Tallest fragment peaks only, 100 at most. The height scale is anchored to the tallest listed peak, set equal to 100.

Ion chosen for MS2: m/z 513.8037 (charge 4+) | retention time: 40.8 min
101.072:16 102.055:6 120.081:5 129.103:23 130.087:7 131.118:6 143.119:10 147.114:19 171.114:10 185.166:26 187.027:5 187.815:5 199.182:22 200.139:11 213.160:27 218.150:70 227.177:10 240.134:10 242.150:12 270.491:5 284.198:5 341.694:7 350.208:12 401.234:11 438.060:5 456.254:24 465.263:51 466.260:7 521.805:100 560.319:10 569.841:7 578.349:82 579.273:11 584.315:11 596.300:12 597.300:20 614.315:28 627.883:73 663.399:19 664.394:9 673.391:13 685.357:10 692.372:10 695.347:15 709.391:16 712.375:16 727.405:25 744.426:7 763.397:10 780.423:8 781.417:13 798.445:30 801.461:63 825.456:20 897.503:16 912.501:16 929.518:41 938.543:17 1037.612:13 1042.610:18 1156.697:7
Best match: EKLENLAVLLQGALRADAK, probability 99%
PTMs: none
Chemical formula: C90H158N26O28
Theoretical neutral mass: 2051.1739 Da
Precursor mass error: +5.7 ppm
Bond coverage: 12 of 18
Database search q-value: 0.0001
Residues whose order the peaks leave open: E1-N5, R15-D17
Matched peaks:
Q immonium: 101.072
a1: 102.055
y1-H2O: 129.103
y1-NH3: 130.087
int. AV-CO: 143.119
y1: 147.114
int. AV: 171.114
int. VL-CO: 185.166
int. LL-CO: 199.182
y2-H2O: 200.139
int. VL: 213.160
y2: 218.150
int. LL: 227.177
b2-H2O: 240.134
int. LQ: 242.150
int. LAV: 284.198
y8²⁺: 401.234
y9-H2O²⁺: 456.254
y9²⁺: 465.263
y10²⁺: 521.805
y5: 560.319
y11-NH3²⁺: 569.841
y11²⁺: 578.349
b5-H2O: 596.300
b5: 614.315
y12²⁺: 627.883
y13²⁺: 663.399
y6: 673.391
b6-H2O: 709.391
b6: 727.405
y7: 744.426
b7-H2O: 780.423
b7-NH3: 781.417
b7: 798.445
y8: 801.461
b8: 897.503
y9-NH3: 912.501
y9: 929.518
y10: 1042.610

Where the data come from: Taxon: Desulfofundulus sp. TPOSR. Conditions of this sample: strain: TPOSR (DSM 110707); genome: GCF_011393055.1; material: cells; treatment: lactate (20 mM) as electron donor; time: mid-exponential phase. Digestion protease: trypsin. Acquisition: HCD on Orbitrap Exploris 480.